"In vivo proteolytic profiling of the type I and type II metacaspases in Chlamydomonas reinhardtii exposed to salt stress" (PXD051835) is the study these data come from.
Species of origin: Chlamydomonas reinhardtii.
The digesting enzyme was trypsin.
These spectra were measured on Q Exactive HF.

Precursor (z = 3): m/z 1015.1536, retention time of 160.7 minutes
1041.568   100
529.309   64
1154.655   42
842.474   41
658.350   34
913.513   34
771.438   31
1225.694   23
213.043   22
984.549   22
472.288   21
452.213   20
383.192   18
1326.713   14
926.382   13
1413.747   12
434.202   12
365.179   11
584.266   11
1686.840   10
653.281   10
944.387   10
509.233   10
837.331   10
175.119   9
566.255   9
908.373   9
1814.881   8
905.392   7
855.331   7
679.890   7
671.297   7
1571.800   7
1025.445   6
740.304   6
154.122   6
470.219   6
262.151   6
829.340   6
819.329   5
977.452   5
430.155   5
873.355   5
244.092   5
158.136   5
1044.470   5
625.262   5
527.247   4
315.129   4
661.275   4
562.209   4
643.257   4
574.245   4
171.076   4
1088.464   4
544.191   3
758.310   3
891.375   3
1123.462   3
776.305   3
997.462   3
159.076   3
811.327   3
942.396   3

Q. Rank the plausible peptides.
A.
#1 [Gln->pyro-Glu]-QLGTSGGSSDAVDAGADASSTALGAAALEGPLSR (prob. 99%)

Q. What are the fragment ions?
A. int GT = 159.08, y(1) = 175.12, int DAG = 244.09, y(2) = 262.15, int DAGA = 315.13, b(4)-H2O = 365.18, b(4) = 383.19, b(5)-H2O = 452.21, b(5) = 470.22, y(4) = 472.29, b(6)-H2O = 509.23, b(6) = 527.25, y(5) = 529.31, b(7)-H2O = 566.26, b(7) = 584.27, b(8)-H2O = 653.28, y(6) = 658.35, b(8) = 671.30, y(7) = 771.44, y(8) = 842.47, b(10) = 873.36, y(9) = 913.51, b(11)-H2O = 926.38, b(11) = 944.39, y(10) = 984.55, b(12)-H2O = 1025.45, y(11) = 1041.57, y(12) = 1154.66, y(13) = 1225.69, y(15) = 1413.75, y(18) = 1686.84

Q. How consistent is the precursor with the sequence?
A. Theory gives m/z 1015.1532; the error is then +0.4 ppm.